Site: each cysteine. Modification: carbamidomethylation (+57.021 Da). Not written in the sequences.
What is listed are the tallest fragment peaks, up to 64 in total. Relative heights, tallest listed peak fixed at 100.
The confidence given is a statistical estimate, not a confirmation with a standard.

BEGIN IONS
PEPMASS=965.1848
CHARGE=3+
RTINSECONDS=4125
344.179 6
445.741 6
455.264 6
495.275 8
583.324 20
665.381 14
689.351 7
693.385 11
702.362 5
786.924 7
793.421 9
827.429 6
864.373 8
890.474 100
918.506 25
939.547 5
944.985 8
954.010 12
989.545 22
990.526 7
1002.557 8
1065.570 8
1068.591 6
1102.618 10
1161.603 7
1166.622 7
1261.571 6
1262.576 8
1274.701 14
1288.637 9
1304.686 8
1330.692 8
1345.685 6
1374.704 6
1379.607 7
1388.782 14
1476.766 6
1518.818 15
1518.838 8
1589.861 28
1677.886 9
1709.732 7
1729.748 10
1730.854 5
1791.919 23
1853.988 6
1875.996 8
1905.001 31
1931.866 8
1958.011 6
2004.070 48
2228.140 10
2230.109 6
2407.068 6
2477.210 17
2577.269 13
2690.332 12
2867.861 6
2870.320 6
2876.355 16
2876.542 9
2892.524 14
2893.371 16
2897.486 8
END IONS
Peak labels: 793.421: y7; 890.474: y8 +P; 445.741: y8(2+); 989.545: y9 +V; 495.275: y9(2+); 1102.618: y10 +I; 1304.686: y12 +SD; 665.381: b6; 1161.603: b11; 1274.701: b12 +L; 1518.818: b14 +LM; 1589.861: b15 +A; 1791.919: b17 +SD; 1905.001: b18 +I; 2004.070: b19 +V; 786.924: b15-17(2+)
What it could be:
#1 VMHIALPIGNDLLMASDIVPSFGQNLK, probability 90%
PTMs: none; Share of listed intensity explained: 45%; Bond coverage: 9 of 26; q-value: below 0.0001; Protein: VOC family protein (D1632_12815, A0A3M7L8F0); Residues: 53-79; Measured neutral mass: 2892.533 Da
Probably co-isolated: KNNGVCIMDFAEANYTFPVINSNFK, charge 3, m/z 965.12; its peaks: 918.506: y8; 1065.570: y9; 1166.622: y10; 1379.607: b12

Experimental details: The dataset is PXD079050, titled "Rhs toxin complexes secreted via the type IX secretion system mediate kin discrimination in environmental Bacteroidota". Sampled organism(s): Chryseobacterium nematophagum. Digest: trypsin. Which instrument? timsTOF HT.